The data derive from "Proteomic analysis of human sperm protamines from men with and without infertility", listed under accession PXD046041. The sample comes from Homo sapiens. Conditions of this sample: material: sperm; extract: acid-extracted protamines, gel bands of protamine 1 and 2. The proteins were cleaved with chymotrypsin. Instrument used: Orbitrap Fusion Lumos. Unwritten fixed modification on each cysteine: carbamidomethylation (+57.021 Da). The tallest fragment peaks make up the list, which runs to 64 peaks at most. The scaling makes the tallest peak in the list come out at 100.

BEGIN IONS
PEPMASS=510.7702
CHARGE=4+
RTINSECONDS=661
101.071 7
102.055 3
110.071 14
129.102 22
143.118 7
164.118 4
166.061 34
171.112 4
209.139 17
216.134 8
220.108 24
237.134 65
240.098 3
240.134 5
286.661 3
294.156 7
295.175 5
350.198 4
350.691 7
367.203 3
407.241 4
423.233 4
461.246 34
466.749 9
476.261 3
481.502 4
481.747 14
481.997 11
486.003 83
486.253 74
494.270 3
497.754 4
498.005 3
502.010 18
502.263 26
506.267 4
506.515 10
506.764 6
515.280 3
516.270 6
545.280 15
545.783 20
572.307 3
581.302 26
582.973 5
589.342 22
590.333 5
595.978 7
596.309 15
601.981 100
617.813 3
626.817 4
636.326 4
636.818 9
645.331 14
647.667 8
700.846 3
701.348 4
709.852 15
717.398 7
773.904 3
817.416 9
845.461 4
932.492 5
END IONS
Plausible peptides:
1. VHGLSKEQASASGAQKGRTQ (near certain, 99%)
Calculated mass: 2039.0508 Da; Mass error: +0.4 ppm; Share of listed intensity explained: 80%; Backbone bonds with an ion: 16 of 19; Source protein: Semenogelin-2 (SEMG2, Q02383); Residues: 168-187; Protein's organism: Homo sapiens; Precursor neutral mass: 2039.052 Da; Stretches of unproven order: G17-Q20
Ion assignments:
  601.981 y18^3
  486.003 y19^4
  486.253 y19^4 M+1
  237.134 b2
  461.246 y4
  502.263 y10^2
  581.302 y12^2
  589.342 y5
  545.783 y11^2
  209.139 a2
  709.852 y14^2
  545.280 y16^3
  110.071 H immonium
  645.331 y13^2
  506.515 precursor-NH3^4
  817.416 y16^2
  636.818 y13-NH3^2
  466.749 y9^2
  216.134 internal SK
  647.667 y19^3
  101.071 Q immonium
  717.398 y6
  350.691 y6-NH3^2
  143.118 internal GL-CO
  294.156 b3
  506.764 precursor-NH3^4 M+1
  516.270 y15^3
  295.175 y5^2
  582.973 y17^3
  932.492 y9
  506.267 precursor-H2O^4
  350.198 y6-H2O^2
  171.112 internal GL
  626.817 b13^2
  701.348 y14-H2O^2 M+1
  423.233 y8^2
  845.461 y8
  407.241 b4
  636.326 y13-H2O^2
  286.661 y5-NH3^2
  476.261 b5-H2O
  773.904 y15^2
  617.813 b13-H2O^2
  367.203 b7-H2O^2
  700.846 y14-H2O^2
  494.270 b5
  102.055 E immonium